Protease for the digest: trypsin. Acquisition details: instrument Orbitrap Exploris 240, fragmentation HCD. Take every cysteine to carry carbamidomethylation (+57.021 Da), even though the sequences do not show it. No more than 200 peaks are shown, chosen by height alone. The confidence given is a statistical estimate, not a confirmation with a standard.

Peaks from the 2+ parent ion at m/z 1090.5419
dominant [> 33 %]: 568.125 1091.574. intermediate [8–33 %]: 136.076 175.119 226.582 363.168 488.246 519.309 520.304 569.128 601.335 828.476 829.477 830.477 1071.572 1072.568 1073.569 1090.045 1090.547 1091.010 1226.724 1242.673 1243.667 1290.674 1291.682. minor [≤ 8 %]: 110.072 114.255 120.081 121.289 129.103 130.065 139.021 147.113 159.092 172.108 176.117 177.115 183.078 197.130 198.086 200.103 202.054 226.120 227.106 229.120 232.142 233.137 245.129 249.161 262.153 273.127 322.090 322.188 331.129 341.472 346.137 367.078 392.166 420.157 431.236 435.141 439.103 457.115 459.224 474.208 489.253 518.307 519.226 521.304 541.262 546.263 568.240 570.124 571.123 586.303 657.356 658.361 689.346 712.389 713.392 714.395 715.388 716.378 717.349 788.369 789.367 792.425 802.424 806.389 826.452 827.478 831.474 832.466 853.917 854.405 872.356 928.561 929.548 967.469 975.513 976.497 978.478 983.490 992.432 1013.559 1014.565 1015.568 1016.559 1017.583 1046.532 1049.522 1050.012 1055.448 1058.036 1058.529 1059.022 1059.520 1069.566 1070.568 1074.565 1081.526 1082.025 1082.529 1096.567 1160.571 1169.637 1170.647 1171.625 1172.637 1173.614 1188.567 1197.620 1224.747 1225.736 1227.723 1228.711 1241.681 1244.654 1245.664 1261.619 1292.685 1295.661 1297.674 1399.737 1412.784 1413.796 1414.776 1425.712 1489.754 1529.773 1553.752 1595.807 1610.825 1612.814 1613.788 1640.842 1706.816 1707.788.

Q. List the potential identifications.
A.
1. QAYLSQDLTNAM(+15.99)NILPESR	very high

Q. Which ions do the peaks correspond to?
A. y4 (488.246) | y1 (175.119) | Y immonium (136.076) | y5 (601.335) | b3 (363.168) | b2 (200.103) | y11 (1261.619) | precursor-18(2+) 13C (1082.025) | precursor-18(2+) (1081.526) | y2 (262.153) | y10 (1160.571) | y4 13C (489.253) | precursor-18(2+) 13C2 (1082.529) | y11-64 (1197.620) | y9 (1046.532) | b5-17 (546.263) | b11-17 (1188.567) | b4-17 (459.224) | y2-17 (245.129) | y13 (1489.754) | b7-18 (788.369) | a2 (172.108) | b7-18 13C (789.367) | b2-17 (183.078) | b3-17 (346.137)

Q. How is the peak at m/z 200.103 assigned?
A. At m/z 200.103: b2, corresponding to the first 2 residues (QA), charge 1+.

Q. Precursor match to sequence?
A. Calculated m/z: 1090.5362; error: +5.2 ppm.